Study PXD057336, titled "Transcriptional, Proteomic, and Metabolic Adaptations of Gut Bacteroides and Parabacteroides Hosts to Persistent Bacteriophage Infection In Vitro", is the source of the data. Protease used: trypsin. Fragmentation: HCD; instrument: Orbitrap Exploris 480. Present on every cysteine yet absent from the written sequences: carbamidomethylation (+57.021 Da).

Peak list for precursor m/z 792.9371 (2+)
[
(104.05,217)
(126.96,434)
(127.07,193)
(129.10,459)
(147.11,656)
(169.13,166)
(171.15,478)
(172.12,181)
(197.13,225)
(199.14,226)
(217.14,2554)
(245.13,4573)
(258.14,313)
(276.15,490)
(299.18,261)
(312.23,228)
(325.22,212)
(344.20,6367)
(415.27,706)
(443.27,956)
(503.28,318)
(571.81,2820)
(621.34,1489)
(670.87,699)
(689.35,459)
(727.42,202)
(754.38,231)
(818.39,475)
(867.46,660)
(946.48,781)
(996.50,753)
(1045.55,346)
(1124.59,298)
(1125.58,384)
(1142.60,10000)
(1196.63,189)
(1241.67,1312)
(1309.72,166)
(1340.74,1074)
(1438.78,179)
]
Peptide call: MIVVPVKEGENIEK (99%)
Modified residues: none
Molecular formula: C70H121N17O22S
Intensity explained: 93%
Cleavages seen: 12 of 13
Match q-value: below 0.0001
Peak annotations:
[
(104.05,217) [imm(M)]
(126.96,434) [none]
(127.07,193) [none]
(129.10,459) [y1-H2O]
(147.11,656) [y1]
(169.13,166) [internal VP-CO]
(171.15,478) [internal VV-CO]
(172.12,181) [none]
(197.13,225) [internal VP]
(199.14,226) [internal VV]
(217.14,2554) [a2]
(245.13,4573) [b2]
(258.14,313) [y2-H2O]
(276.15,490) [y2]
(299.18,261) [none]
(312.23,228) [internal IVV]
(325.22,212) [internal PVK]
(344.20,6367) [b3]
(415.27,706) [a4]
(443.27,956) [b4]
(503.28,318) [y4]
(571.81,2820) [y10^2+]
(621.34,1489) [y11^2+]
(670.87,699) [y12^2+]
(689.35,459) [y6]
(727.42,202) [y13^2+]
(754.38,231) [none]
(818.39,475) [y7]
(867.46,660) [none]
(946.48,781) [y8]
(996.50,753) [none]
(1045.55,346) [y9]
(1124.59,298) [y10-H2O]
(1125.58,384) [y10-NH3]
(1142.60,10000) [y10]
(1196.63,189) [b11]
(1241.67,1312) [y11]
(1309.72,166) [b12]
(1340.74,1074) [y12]
(1438.78,179) [none]
]